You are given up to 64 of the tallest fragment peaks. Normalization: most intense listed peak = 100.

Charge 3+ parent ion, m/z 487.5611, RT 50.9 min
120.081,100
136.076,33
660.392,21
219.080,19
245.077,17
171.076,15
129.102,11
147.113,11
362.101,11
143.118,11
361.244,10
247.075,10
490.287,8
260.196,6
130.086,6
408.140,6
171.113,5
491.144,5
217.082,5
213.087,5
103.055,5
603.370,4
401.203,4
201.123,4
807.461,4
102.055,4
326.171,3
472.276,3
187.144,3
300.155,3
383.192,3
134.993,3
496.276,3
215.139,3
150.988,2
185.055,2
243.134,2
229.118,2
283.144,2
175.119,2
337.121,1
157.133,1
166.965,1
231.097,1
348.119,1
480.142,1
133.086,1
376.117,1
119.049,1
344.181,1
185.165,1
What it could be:
#1 DMDEYFGLETLK | 99%
PTMs: none
Molecular formula: C65H97N13O23S
Calculated monoisotopic mass: 1459.6541 Da
Mass error: +5.0 ppm
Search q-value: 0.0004
Source protein: Small ribosomal subunit protein uS9 (rpsI, C7G8L2)
Residues: 34-45
Protein's organism: Roseburia intestinalis
Residues whose order the peaks leave open: D1-M2
Peak assignments:
imm. E: 102.055
imm. F: 120.081
y1-18: 129.102
y1-17: 130.086
imm. Y: 136.076
internal-GL-28: 143.118
y1: 147.113
internal-GL: 171.113
internal-TL-28: 187.144
internal-ET-18: 213.087
internal-TL: 215.139
internal-DE-28: 217.082
a2: 219.080
internal-ET: 231.097
internal-LE: 243.134
internal-DE: 245.077
b2: 247.075
y2: 260.196
internal-GLE: 300.155
internal-LET-18: 326.171
internal-LET: 344.181
y3: 361.244
b3: 362.101
internal-MDE: 376.117
internal-GLET: 401.203
internal-DEY: 408.140
y4-18: 472.276
y4: 490.287
b4: 491.144
y5: 603.370
y6: 660.392
y7: 807.461

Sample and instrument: This one is from Roseburia intestinalis L1-82. Sample details: strain: L1-82; genome: PRJNA30005; medium: YCFA with 0.5% acetylated galactoglucomannan; time: mid-exponential phase. Enzyme used for proteolysis: trypsin. Tandem mass spectra were obtained on Q Exactive by means of HCD fragmentation.